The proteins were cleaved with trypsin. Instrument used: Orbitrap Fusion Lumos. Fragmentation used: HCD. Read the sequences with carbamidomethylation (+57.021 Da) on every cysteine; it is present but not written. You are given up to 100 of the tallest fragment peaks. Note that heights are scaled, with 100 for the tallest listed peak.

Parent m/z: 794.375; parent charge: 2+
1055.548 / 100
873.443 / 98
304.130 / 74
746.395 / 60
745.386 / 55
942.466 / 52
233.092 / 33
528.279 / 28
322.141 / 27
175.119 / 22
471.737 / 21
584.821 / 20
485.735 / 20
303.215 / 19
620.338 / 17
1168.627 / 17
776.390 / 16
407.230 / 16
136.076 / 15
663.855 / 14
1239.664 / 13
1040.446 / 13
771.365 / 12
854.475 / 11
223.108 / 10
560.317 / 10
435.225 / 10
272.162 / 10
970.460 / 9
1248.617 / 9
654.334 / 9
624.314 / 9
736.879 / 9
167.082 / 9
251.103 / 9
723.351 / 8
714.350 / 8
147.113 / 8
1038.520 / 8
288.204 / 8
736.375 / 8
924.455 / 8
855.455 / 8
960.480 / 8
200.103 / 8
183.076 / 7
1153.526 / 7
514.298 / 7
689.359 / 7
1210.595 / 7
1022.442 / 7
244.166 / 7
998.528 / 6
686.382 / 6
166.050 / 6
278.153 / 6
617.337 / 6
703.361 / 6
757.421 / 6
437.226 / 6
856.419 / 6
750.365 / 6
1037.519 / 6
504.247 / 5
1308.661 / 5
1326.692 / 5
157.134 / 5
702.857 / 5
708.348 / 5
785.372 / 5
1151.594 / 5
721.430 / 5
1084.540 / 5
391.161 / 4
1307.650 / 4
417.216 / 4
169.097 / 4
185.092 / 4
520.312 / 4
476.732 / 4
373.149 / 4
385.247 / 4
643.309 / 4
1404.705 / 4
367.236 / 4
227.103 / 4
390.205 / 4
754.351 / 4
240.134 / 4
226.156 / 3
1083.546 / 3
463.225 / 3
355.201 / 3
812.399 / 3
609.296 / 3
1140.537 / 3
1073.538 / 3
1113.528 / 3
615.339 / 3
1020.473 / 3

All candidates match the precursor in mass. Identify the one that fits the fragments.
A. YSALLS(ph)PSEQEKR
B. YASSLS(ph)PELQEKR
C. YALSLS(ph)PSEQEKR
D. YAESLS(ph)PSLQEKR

(A)
Match counts for b and y ions: 12 for A, 4 for B, 10 for C and 3 for D.

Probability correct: 99%
Labelled peaks: 136.08 Imm-Y | 167.08 int(PS-H2O) | 175.12 y1 | 185.09 int(PS) | 223.11 a2 | 233.09 b2-H2O | 251.10 b2 | 272.16 int(SAL) | 303.22 y2 | 304.13 b3-H2O | 322.14 b3 | 385.25 int(SALL) | 407.23 a4 | 417.22 b4-H2O | 435.23 b4 | 437.23 y7^2 | 471.74 y8-H3PO4^2 | 528.28 y9-H3PO4^2 | 560.32 y4 | 584.82 y10-H3PO4^2 | 617.34 b6-H3PO4 | 620.34 y11-H3PO4^2 | 663.86 y12-H3PO4^2 | 689.36 y5 | 745.39 prec-H3PO4^2 | 776.39 y6 | 785.37 prec-H2O^2 | 856.42 y7-NH3 | 873.44 y7 | 942.47 y8-H3PO4 | 1040.45 y8 | 1055.55 y9-H3PO4 | 1153.53 y9 | 1168.63 y10-H3PO4 | 1239.66 y11-H3PO4 | 1326.69 y12-H3PO4